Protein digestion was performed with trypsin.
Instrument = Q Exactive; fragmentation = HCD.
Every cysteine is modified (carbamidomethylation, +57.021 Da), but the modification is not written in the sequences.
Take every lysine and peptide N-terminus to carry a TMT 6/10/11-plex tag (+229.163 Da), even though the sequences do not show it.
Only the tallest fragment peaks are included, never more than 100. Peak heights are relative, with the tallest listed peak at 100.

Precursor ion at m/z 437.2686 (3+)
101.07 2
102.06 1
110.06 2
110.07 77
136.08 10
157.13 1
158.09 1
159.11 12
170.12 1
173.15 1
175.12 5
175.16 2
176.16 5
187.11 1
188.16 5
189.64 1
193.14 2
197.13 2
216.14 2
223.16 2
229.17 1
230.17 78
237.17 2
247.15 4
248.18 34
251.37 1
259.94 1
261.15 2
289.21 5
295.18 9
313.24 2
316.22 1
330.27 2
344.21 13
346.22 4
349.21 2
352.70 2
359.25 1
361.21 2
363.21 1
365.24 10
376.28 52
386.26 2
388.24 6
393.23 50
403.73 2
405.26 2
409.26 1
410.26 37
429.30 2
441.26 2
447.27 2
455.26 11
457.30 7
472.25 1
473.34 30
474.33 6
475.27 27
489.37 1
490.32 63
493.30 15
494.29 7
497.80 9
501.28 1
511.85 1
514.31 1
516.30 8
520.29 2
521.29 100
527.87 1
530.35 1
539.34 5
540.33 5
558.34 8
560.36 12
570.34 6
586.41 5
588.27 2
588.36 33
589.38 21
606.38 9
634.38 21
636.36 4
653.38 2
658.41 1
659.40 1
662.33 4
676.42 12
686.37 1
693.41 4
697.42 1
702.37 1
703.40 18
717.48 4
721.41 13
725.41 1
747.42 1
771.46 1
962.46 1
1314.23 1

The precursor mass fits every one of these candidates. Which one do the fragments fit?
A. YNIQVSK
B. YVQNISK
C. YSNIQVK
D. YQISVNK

YQISVNK, option D. b and y ions matched: 2 for A, 2 for B, 2 for C and 8 for D.

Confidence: high, 99%
Assigned peaks:
m/z 521.29: b2
m/z 230.17: cleaved tag
m/z 490.32: y2
m/z 376.28: y1
m/z 393.23: b1
m/z 634.38: b3
m/z 589.38: y3
m/z 703.40: b4-H2O
m/z 493.30: a2
m/z 721.41: b4
m/z 676.42: y4
m/z 159.11: int. SV-CO
m/z 365.24: a1
m/z 136.08: imm Y
m/z 606.38: a3
m/z 693.41: a4
m/z 101.07: imm Q
m/z 659.40: y4-NH3
m/z 359.25: y1-NH3
m/z 658.41: y4-H2O
m/z 187.11: int. SV